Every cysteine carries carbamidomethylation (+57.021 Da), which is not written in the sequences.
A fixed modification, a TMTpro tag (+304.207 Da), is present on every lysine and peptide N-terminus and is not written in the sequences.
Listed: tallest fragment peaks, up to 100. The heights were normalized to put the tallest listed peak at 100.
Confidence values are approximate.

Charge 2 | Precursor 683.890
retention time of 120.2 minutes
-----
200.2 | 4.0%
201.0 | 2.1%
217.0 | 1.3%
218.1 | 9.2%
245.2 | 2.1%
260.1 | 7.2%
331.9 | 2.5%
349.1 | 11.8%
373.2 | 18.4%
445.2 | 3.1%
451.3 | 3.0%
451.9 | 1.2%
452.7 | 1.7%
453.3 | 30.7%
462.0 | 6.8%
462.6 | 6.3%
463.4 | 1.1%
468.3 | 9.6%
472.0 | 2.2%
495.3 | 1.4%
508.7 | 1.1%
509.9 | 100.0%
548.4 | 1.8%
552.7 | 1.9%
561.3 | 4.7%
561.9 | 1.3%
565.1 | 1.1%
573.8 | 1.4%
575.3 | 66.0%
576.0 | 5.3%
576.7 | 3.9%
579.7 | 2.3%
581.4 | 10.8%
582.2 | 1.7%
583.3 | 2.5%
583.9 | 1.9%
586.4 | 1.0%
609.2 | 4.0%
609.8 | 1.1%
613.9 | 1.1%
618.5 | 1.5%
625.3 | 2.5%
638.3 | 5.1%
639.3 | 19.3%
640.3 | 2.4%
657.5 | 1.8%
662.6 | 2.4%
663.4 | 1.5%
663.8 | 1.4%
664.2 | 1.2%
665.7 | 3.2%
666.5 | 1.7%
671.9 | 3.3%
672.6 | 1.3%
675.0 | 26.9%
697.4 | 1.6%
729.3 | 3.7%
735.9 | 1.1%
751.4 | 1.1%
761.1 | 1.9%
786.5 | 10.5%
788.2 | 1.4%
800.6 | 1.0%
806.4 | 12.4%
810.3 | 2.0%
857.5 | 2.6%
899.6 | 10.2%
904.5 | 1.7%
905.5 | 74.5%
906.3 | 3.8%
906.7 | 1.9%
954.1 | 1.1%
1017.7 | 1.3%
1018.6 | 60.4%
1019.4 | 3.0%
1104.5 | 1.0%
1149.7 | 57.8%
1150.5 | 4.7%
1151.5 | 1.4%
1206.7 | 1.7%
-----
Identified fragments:
y2-H2O	200.2
y2	218.1
y3	349.1
y4-NH3	445.2
b1	468.3
y5	561.3
b2	581.4
b3	638.3
precursor-H2O 2+	675.0
y7	729.3
y8	786.5
b5	806.4
y9	899.6
b6	905.5
b7	1018.6
b8	1149.7
Rank 1: YLGPAVLMQA
How sure: high
Molecular formula: C57[13C]7H104N12[15N]2O16S; Monoisotopic mass: 1365.7651 Da; Protein: Succinate dehydrogenase [ubiquinone] iron-sulfur subunit, mitochondrial (Sdhb, Q9CQA3); Termini: one end was not made by the enzyme; Order not shown by the fragments: P4-A5, Q9-A10

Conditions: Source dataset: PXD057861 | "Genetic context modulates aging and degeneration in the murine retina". Sample from Mus musculus. Experimental condition: material: retina; mixed conditions: nine mouse strains at 4, 12 and 18 months, both sexes, plus pooled carrier channel. Proteins were subjected to digestion with trypsin. Instrument: Orbitrap Eclipse; fragmentation: CID. Low-resolution MS/MS; allow 0.5 m/z on fragment masses.